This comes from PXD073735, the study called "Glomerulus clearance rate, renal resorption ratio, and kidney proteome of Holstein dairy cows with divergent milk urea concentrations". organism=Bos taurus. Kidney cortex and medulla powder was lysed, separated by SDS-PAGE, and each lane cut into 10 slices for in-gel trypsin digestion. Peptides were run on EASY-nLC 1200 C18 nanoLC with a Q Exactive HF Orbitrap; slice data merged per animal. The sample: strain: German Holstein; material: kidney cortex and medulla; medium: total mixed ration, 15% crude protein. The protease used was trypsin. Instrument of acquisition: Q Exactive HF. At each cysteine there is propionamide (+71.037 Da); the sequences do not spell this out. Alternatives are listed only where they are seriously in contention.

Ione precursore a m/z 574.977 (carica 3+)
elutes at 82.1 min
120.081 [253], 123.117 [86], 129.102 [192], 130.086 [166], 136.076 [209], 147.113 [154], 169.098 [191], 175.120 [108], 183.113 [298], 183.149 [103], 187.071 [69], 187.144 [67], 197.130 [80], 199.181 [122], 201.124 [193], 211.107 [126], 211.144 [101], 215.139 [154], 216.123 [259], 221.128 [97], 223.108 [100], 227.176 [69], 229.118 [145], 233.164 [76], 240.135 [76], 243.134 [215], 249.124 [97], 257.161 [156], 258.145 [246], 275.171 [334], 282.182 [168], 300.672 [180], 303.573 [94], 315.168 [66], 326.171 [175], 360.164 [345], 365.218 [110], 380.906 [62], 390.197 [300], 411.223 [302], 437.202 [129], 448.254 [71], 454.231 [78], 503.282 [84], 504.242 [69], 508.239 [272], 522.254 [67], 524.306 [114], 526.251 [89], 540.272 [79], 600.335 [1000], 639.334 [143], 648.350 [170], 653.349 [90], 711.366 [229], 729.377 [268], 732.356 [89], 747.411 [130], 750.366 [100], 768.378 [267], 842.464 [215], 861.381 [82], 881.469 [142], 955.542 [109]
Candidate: EVEPALELLEPIDQK (confident, 99%)
Mods: none
Formula: C77H127N17O27
Calculated mass: 1721.9087 Da
Cleavages seen: 11 of 14
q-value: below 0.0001
From protein: Rab GDP dissociation inhibitor alpha (GDI1, P21856)
Protein positions: 365-379
Species: Bos taurus
Order not shown by the fragments: E1-V2, E3-A5
Peaks accounted for: y1+ at 147.113; y2+ at 275.171; y3+ at 390.197; y4+ at 503.282; y5+ at 600.335; y5++ at 300.672; y6+ at 729.377; y7+ at 842.464; y8+ at 955.542; b2+ at 229.118; b5+ at 526.251; b6+ at 639.334; b7+ at 768.378; b8+ at 881.469; y1-H2O+ at 129.102; y1-NH3+ at 130.086; y2-H2O+ at 257.161; y2-NH3+ at 258.145; y6-H2O+ at 711.366; b2-H2O+ at 211.107; b4-H2O+ at 437.202; b5-H2O+ at 508.239; b7-H2O+ at 750.366; a2+ at 201.124; int. PA at 169.098; int. PI-CO at 183.149; int. LL-CO at 199.181; int. PI at 211.144; int. LE-CO at 215.139; int. LL at 227.176; int. LE at 243.134; int. PAL at 282.182; int. VEP at 326.171; int. EPAL at 411.223; int. PIDQ at 454.231; int. PALEL at 524.306